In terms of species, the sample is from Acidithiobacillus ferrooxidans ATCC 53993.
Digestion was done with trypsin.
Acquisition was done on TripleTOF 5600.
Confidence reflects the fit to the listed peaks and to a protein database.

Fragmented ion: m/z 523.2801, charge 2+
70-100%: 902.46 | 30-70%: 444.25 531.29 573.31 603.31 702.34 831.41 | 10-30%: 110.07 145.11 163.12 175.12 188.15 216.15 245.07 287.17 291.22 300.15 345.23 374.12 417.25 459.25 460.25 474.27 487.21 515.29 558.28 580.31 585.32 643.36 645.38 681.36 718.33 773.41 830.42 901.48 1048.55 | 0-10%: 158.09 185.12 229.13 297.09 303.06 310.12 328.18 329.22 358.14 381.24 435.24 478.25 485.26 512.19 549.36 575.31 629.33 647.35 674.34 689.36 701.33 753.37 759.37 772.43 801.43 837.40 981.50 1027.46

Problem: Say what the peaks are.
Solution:
ion	m/z
whole tag	145.11
y1-NH3	158.09
a1	188.15
b1	216.15
y4	460.25
b4	515.29
y5	531.29
b6	643.36
y8	830.42

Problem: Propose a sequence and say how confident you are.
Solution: (itraq4)-AALDAGVER
Conf.: 95%
Lower-ranked matches: -

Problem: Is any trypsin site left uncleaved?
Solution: Zero.

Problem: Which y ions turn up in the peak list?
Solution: y4, y5 and y8.

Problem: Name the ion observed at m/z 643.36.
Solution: m/z 643.36 corresponds to b6, i.e. the first 6 residues (AALDAG), charge 1+.

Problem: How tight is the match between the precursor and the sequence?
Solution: With a calculated m/z of 523.2916, the error comes to -21.9 ppm.